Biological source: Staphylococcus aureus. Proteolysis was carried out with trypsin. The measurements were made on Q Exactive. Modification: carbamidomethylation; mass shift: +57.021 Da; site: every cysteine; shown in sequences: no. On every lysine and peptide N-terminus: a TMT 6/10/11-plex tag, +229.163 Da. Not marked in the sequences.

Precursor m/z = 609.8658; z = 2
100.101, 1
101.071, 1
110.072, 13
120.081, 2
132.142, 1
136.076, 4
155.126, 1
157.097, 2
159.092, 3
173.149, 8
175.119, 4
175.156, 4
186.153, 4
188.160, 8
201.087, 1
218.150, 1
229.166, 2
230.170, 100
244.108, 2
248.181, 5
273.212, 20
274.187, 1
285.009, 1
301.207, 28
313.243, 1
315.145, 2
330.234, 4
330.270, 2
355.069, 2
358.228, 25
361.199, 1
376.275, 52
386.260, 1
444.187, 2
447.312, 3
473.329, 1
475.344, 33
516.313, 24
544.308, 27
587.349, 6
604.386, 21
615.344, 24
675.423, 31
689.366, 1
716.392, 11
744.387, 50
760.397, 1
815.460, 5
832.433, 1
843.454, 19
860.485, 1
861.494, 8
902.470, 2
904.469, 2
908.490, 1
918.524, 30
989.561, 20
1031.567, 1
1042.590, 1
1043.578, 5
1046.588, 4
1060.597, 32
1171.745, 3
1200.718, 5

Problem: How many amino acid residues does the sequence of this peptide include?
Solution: A total of 7 residues.

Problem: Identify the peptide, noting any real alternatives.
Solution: AGWAEVK (0.99)

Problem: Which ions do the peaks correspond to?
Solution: 230.170 -> intact tag; 376.275 -> y1; 744.387 -> b5; 475.344 -> y2; 675.423 -> y4; 918.524 -> y6; 301.207 -> b1; 544.308 -> b3; 358.228 -> b2; 516.313 -> a3; 615.344 -> b4; 604.386 -> y3; 273.212 -> a1; 843.454 -> b6; 716.392 -> a5; 587.349 -> a4; 815.460 -> a6; 330.234 -> a2; 159.092 -> imm. W; 444.187 -> internal-GWAE; 244.108 -> internal-GW; 315.145 -> internal-GWA; 201.087 -> internal-AE